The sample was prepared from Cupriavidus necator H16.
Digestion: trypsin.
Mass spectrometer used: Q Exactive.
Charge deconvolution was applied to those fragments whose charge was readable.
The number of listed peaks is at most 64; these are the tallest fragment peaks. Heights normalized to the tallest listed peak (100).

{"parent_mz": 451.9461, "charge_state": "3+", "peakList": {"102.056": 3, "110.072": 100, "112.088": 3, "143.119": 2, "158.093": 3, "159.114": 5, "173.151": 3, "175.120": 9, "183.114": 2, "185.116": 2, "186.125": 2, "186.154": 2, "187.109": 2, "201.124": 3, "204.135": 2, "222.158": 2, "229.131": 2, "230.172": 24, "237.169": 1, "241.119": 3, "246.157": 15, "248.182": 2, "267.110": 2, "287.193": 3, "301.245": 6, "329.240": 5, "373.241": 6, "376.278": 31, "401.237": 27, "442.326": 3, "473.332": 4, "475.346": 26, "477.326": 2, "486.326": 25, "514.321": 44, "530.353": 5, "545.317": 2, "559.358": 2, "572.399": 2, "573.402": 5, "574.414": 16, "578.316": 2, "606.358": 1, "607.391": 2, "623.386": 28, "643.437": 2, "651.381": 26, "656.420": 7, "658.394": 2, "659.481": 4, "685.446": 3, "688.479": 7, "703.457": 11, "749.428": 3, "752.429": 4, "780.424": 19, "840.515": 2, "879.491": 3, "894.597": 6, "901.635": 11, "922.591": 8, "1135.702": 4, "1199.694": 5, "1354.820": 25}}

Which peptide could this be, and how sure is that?
1. [+229.1629]-GNLHEVVK[+229.1629]	99%

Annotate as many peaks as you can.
{"imm. H": 110.072, "b3": 514.321, "y1": 376.278, "a4": 623.386, "b2": 401.237, "y2": 475.346, "b4": 651.381, "a3": 486.326, "tag ion": 230.172, "b5": 780.424, "y3": 574.414, "y4": 703.457, "a2": 373.241, "a5": 752.429, "b1": 287.193, "y4-H2O": 685.446, "imm. E": 102.056, "b6": 879.491, "int HE": 267.110, "y5": 840.515}

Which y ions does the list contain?
y1, y2, y3, y4 and y5.

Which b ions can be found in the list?
b1, b2, b3, b4, b5 and b6.

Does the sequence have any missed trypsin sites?
The peptide contains none.